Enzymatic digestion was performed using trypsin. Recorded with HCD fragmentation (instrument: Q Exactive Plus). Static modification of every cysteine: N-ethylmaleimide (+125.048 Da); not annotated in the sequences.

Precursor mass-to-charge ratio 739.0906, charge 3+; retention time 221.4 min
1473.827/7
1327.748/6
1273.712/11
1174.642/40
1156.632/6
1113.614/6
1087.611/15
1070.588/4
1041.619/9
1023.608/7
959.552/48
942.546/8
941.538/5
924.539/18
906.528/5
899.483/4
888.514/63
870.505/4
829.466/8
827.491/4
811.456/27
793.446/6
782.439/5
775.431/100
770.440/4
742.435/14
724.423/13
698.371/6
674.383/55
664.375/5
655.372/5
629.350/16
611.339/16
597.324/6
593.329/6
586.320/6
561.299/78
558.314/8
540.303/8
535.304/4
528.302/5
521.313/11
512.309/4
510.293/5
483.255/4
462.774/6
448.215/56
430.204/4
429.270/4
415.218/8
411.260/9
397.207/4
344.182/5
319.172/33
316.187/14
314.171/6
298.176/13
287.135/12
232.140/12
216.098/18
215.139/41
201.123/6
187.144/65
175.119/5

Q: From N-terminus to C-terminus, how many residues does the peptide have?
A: Length: 21 residues.

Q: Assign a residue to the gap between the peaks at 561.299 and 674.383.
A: The two peaks differ by 113.084; this matches leucine or isoleucine (L/I), residue mass 113.084.

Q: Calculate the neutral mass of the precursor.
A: Taking the proton mass 1.00728 off the m/z and then multiplying by 3 gives 2214.250 Da.

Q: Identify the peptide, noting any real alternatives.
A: TLTLEAISLVSQALTLLESGR [99%]

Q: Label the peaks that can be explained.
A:
  175.119 y1
  187.144 a2
  201.123 int(IS)
  215.139 b2
  216.098 y4-NH3(2+)
  232.140 y2
  287.135 int(SQA)
  298.176 b3-H2O
  314.171 int(LEA)
  316.187 b3
  319.172 y3
  344.182 int(TLE)
  411.260 b4-H2O
  415.218 int(TLEA)
  429.270 b4
  430.204 y4-H2O
  448.215 y4
  535.304 y10-H2O(2+)
  540.303 b5-H2O
  558.314 b5
  561.299 y5
  611.339 b6-H2O
  629.350 b6
  674.383 y6
  724.423 b7-H2O
  742.435 b7
  775.431 y7
  811.456 b8-H2O
  829.466 b8
  870.505 y8-H2O
  888.514 y8
  924.539 b9-H2O
  941.538 y9-H2O
  942.546 b9
  959.552 y9
  1023.608 b10-H2O
  1041.619 b10
  1070.588 y10-NH3
  1087.611 y10
  1156.632 y11-H2O
  1174.642 y11
  1273.712 y12
  1327.748 b13
  1473.827 y14